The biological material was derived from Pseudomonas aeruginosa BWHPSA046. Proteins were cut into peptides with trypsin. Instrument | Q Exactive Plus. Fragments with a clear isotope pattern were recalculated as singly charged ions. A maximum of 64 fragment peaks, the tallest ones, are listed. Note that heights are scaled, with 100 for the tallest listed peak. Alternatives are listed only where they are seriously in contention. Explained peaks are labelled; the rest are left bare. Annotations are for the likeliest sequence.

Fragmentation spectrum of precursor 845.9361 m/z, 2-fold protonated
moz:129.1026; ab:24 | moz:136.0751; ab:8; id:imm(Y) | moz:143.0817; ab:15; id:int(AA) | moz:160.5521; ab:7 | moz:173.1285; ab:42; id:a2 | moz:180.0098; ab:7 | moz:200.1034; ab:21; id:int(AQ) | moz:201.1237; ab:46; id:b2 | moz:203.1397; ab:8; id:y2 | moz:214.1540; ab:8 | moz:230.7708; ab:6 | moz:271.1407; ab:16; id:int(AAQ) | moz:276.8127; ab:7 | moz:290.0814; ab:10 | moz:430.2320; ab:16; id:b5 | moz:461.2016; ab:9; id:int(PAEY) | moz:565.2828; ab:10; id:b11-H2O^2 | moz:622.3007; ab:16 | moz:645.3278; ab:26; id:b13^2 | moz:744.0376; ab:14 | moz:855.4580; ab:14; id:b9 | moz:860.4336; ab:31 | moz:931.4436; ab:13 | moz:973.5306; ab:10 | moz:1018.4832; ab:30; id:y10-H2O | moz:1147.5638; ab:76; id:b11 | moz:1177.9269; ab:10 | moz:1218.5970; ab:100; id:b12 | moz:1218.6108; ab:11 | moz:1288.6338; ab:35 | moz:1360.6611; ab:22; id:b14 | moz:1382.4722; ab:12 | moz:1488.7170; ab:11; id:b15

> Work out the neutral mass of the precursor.
The m/z less the proton mass (1.00728), all multiplied by 2, is 1689.858 Da.

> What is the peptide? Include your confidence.
- TVSAAKPAEYEAAAQIA | firm, 99%

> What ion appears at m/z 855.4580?
m/z 855.4580 is labelled b9, which refers to the first 9 residues (TVSAAKPAE), charge 1+.

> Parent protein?
cytochrome-c oxidase (fixN_2, A0A9P1VXL9), residues 459 to 475; number of other genes with the same peptide: 1.

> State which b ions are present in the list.
b2, b5, b9, b11, b12, b13, b14 and b15.

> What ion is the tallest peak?
It is b12 at m/z 1218.5970: the first 12 residues (TVSAAKPAEYEA), charge 1+.